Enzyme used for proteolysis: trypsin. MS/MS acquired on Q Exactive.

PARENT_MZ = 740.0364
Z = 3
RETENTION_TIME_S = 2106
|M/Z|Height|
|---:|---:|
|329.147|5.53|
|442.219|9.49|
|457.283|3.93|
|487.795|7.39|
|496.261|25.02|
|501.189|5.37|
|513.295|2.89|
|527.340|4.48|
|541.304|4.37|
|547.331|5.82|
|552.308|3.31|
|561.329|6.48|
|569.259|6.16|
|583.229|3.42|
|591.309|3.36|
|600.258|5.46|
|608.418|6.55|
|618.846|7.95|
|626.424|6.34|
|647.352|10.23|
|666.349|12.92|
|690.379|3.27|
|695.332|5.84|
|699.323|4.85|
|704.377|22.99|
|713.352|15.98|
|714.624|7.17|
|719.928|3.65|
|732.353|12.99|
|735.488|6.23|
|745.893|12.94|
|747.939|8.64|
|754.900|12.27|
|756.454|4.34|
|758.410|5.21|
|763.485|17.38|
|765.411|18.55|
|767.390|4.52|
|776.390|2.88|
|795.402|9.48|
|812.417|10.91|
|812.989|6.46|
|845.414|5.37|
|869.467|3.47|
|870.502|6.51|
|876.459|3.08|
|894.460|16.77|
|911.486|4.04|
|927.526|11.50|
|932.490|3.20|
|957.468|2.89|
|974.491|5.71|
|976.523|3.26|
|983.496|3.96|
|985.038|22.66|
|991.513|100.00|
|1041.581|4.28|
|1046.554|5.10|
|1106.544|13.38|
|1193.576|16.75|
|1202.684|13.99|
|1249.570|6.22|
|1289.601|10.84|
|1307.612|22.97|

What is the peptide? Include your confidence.
LVNDVGDVVNSDPEVNEYLK
Match confidence: 99%

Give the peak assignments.
552.308: y4, 666.349: y5, 765.411: y6, 894.460: y7, 991.513: y8, 496.261: y8++, 1106.544: y9, 1193.576: y10, 1307.612: y11, 541.304: b5, 713.352: b7, 812.417: b8, 911.486: b9, 876.459: y7-H2O, 974.491: y8-NH3, 1289.601: y11-H2O, 695.332: b7-H2O, 795.402: b8-NH3, 329.147: int(VND), 569.259: int(PEVNE)

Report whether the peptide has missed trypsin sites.
Zero missed sites.